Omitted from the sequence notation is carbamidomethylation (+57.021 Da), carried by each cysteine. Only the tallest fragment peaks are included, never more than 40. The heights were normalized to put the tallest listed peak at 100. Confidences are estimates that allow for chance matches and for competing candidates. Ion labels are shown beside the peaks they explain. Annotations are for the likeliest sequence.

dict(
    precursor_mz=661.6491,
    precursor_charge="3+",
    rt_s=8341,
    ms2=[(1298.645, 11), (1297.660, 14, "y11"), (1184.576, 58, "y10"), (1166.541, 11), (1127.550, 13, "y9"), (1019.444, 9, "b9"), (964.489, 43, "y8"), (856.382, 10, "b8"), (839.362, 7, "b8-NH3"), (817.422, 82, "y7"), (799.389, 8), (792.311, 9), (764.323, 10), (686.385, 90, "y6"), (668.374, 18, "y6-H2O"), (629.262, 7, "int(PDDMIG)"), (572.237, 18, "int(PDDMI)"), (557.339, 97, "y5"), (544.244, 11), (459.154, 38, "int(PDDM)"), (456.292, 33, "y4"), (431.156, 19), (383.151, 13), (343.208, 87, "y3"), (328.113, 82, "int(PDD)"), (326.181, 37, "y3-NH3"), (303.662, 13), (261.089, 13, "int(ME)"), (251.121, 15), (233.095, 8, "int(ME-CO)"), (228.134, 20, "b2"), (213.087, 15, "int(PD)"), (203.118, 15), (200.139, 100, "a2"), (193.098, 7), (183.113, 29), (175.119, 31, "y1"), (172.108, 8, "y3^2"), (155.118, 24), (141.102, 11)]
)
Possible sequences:
- NLPDDMIGYFMETLPAR (confidence 99%)
Elemental formula: C88H135N21O27S2
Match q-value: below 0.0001
Protein: Nitroreductase family protein (IGS65_002115, A0AAX1K3F2)
Residues: 98-114
Taxon: Streptococcus mutans
Precursor neutral mass: 1981.925 Da

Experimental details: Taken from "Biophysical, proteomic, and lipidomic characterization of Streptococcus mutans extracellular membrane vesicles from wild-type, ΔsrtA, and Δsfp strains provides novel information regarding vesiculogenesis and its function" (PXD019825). The sample is from Streptococcus mutans serotype C. The sample: material: cytoplasmic membrane; medium: Terleckyj defined medium; genotype: wild type. Digestion was done with trypsin. MS instrument: Q Exactive HF.